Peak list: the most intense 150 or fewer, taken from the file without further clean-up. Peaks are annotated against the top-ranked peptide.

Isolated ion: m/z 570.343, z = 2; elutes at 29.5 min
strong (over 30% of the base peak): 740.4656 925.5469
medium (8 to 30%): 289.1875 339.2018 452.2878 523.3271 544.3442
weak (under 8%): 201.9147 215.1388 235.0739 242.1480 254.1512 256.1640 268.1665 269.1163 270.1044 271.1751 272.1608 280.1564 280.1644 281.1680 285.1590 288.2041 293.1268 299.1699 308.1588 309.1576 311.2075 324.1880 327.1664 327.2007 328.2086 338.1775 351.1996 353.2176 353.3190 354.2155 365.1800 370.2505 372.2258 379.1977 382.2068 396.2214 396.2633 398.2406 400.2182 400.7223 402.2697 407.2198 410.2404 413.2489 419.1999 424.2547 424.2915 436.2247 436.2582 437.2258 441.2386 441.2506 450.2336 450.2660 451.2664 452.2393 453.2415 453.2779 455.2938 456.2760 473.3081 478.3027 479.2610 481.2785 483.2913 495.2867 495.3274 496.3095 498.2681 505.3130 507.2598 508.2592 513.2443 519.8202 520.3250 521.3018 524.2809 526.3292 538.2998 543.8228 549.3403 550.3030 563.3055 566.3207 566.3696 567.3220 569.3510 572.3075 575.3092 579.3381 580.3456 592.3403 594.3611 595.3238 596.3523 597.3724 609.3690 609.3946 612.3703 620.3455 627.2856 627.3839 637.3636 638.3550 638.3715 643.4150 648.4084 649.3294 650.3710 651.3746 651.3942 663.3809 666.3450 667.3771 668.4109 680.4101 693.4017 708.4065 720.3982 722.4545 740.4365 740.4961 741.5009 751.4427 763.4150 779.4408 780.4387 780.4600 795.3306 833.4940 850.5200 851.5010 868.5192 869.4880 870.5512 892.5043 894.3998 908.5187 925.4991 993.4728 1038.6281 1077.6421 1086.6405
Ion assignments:
- y_3, 289.19
- y_4, 402.27
- y_5, 473.31
- y_6, 544.34
- y_7, 643.42
- y_8, 740.47
- y_9, 868.52
- y_10, 925.55
- y_11, 1038.63
- y_11(2+), 519.82
- b_2, 215.14
- b_3, 272.16
- b_4, 400.22
- b_7, 667.38
- b_9, 851.50
- y_3-H2O, 271.18
- y_5-NH3, 456.28
- y_10-NH3, 908.52
- b_3-H2O, 254.15
- b_4-H2O, 382.21
- b_5-H2O, 479.26
- b_8-H2O, 720.40
- b_9-H2O, 833.49
- a_4, 372.23
- int. VAA, 242.15
- int. AAI, 256.16
- int. PVA, 268.17
- int. IGQ, 299.17
- int. AAIA, 327.20
- int. PVAA, 339.20
- int. IGQP, 396.22
- int. PVAAI, 452.29
- int. PVAAIA, 523.33
- y_11(2+) isotope, 520.33
Rank 1: TIGQPVAAIAAK
Est. probability: 0.99
Mods: none; Formula: C51H90N14O15; Matched intensity: 69%; From protein: Carbamoyl phosphate synthase large chain (carB, Q9A4D6); Location: 873-884; Protein's organism: Caulobacter vibrioides; Neutral mass: 1138.671 Da; Residues the ladder does not order: A10-K12

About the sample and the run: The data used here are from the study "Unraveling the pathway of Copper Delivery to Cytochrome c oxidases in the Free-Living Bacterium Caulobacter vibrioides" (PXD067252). The sample is from Caulobacter vibrioides NA1000. The digest was prepared with trypsin. MS instrument: timsTOF Pro.